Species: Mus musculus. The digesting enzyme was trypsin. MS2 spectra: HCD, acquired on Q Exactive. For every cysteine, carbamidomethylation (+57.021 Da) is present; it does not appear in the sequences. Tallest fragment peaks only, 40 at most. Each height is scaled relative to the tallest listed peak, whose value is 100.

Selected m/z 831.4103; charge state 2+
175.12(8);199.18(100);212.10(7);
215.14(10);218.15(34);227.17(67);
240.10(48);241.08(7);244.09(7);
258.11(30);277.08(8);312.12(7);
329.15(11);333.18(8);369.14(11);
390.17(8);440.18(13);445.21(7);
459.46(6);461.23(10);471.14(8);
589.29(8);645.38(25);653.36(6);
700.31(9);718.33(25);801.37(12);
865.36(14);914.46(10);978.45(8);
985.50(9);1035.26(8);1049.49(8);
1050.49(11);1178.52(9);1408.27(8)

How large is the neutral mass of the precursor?
Evaluating 2 × (m/z − 1.00728) gives 1660.806 Da.

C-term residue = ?
Lysine, i.e. K.

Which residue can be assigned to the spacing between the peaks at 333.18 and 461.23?
The match is glutamine (Q): gap 128.05, residue mass 128.06.

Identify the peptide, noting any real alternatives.
- LLEQEALM[+15.9949]EQQDAK (99%)

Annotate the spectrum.
199.18 = a2 | 227.17 = b2 | 240.10 = int EQ-H2O | 218.15 = y2 | 258.11 = int EQ | 718.33 = y6 | 865.36 = y7 | 801.37 = y7-CH4SO | 329.15 = int QEA | 461.23 = y4 | 914.46 = y8-CH4SO | 700.31 = y6-H2O | 1178.52 = y10 | 589.29 = y5 | 390.17 = int LM[+15.9949]E | 333.18 = y3 | 978.45 = y8 | 1049.49 = y9 | 277.08 = int M[+15.9949]E | 244.09 = int QD